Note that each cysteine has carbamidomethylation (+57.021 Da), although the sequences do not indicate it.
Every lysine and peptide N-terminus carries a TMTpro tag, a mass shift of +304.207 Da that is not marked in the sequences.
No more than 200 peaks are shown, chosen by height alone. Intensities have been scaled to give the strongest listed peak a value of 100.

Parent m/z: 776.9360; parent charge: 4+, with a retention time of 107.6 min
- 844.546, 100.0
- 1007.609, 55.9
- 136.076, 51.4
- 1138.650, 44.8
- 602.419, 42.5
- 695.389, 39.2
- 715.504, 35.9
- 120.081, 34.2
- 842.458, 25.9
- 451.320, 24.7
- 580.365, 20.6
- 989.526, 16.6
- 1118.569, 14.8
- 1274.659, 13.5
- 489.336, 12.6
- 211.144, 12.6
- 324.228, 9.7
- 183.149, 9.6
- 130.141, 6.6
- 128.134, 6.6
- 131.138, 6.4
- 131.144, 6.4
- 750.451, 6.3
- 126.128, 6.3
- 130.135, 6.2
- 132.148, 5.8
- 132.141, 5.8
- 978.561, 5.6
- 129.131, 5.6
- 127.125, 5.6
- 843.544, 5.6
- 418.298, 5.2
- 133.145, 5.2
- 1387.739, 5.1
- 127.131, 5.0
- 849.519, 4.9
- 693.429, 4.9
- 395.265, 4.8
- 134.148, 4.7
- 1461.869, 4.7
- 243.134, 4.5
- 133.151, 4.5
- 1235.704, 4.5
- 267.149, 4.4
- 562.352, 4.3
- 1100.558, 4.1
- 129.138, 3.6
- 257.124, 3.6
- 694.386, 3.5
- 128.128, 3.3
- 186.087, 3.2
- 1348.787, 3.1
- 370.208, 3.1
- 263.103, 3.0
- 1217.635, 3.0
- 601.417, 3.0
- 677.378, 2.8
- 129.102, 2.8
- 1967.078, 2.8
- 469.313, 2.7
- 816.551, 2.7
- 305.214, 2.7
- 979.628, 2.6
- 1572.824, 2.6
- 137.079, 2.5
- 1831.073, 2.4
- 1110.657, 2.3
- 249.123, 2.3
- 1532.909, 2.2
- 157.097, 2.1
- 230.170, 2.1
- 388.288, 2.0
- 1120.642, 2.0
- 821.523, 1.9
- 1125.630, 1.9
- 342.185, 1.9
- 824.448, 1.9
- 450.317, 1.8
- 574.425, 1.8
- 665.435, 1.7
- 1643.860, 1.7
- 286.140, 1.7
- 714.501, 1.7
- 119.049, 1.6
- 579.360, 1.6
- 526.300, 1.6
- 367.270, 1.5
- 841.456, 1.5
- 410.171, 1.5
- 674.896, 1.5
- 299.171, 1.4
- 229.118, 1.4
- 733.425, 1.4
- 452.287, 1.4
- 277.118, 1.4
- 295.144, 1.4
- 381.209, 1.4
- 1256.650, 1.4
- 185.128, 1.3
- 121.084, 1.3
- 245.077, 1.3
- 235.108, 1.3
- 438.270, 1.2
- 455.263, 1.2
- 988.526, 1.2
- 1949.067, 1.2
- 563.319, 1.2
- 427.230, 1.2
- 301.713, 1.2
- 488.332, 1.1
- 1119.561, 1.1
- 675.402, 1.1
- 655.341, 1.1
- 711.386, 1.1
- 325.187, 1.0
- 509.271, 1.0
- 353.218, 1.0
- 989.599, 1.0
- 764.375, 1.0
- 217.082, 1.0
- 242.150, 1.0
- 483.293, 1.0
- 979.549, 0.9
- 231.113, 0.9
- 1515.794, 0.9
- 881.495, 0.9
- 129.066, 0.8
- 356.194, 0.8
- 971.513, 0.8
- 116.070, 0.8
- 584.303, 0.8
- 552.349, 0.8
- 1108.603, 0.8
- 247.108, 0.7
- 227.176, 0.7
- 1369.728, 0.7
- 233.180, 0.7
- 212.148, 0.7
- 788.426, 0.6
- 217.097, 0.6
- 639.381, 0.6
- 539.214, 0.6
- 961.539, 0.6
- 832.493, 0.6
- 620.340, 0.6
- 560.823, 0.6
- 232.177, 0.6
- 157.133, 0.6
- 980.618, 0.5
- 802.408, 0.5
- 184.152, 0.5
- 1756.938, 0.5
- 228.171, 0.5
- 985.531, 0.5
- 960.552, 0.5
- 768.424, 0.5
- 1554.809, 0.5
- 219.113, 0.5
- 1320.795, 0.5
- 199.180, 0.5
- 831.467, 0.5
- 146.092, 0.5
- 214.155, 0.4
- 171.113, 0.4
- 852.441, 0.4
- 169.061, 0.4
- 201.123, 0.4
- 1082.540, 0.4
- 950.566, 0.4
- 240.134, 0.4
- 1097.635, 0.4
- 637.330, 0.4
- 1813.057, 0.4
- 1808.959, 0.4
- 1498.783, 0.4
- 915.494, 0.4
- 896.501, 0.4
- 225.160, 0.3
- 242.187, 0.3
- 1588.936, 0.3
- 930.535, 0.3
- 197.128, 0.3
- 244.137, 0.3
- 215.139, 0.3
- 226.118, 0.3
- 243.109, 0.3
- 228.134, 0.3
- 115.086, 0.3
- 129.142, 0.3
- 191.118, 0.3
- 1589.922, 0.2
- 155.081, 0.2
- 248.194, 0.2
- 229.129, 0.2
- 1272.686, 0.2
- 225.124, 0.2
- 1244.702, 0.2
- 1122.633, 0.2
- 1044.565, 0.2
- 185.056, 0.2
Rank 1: LAIIEYMPLLAGQLGVEFFDEK
ID confidence: 99%
Modifications: only the fixed ones; Calculated mass: 3103.7165 Da; Mass error: -0.5 ppm; Intensity explained: 88%; Bond coverage: 21 of 21; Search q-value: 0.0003; Neutral mass: 3103.715 Da; Order taken from the database: none
Peak identities:
120.081 → imm. F
121.084 → imm. F iso1
126.128 → reporter ion
127.125 → reporter ion
127.131 → reporter ion
128.128 → reporter ion
128.134 → reporter ion
129.066 → AG internal
129.102 → GV-CO internal
129.131 → reporter ion
129.138 → reporter ion
129.142 → reporter ion
130.135 → reporter ion
130.141 → reporter ion
131.138 → reporter ion
131.144 → reporter ion
132.141 → reporter ion
132.148 → reporter ion
133.145 → reporter ion
133.151 → reporter ion
134.148 → reporter ion
136.076 → imm. Y
137.079 → imm. Y iso1
157.097 → GV internal
157.133 → AI-CO internal
171.113 → LG internal
183.149 → PL-CO internal
184.152 → PL-CO internal iso1
185.128 → AI internal
186.087 → GQ internal
199.180 → II-CO internal
201.123 → VE-CO internal
211.144 → PL internal
212.148 → PL internal iso1
214.155 → QL-CO internal
215.139 → IE-CO internal
217.082 → DE-CO internal
225.124 → IE-H2O internal
227.176 → II internal
229.118 → VE internal
235.108 → FD-CO internal
242.150 → QL internal
243.134 → IE internal
244.137 → IE internal iso1
245.077 → DE internal
249.123 → EF-CO internal
257.124 → AGQ internal
263.103 → FD internal
267.149 → FF-CO internal
277.118 → EF internal
286.140 → GVE internal
295.144 → FF internal
299.171 → GQL internal
305.214 → tag ion
324.228 → PLL internal
342.185 → MPL internal
356.194 → GQLG internal
370.208 → LAGQ internal
395.265 → PLLA internal
410.171 → FFD internal
418.298 → b1
451.320 → y1
452.287 → PLLAG internal
489.336 → b2
539.214 → EFFD internal
562.352 → y2-H2O
574.425 → a3
580.365 → y2
602.419 → b3
677.378 → y3-H2O
695.389 → y3
715.504 → b4
816.551 → a5
824.448 → y4-H2O
842.458 → y4
844.546 → b5
971.513 → y5-H2O
989.526 → y5
989.599 → b6-H2O
1007.609 → b6
1100.558 → y6-H2O
1110.657 → a7
1118.569 → y6
1120.642 → b7-H2O
1138.650 → b7
1217.635 → y7
1235.704 → b8
1256.650 → y8-H2O
1274.659 → y8
1320.795 → a9
1348.787 → b9
1369.728 → y9-H2O
1387.739 → y9
1461.869 → b10
1498.783 → y10-NH3
1515.794 → y10
1532.909 → b11
1554.809 → y11-H2O
1572.824 → y11
1643.860 → y12
1756.938 → y13
1813.057 → b14-H2O
1831.073 → b14
1949.067 → y15-H2O
1967.078 → y15

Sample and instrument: The specimen is from Rattus norvegicus. Recorded for this sample: material: hippocampus; time: young adult (8 weeks old at start); tmt mix: ethanol gavage and water gavage rats; fraction: 18. Digestion enzyme: trypsin. Measured on Q Exactive HF.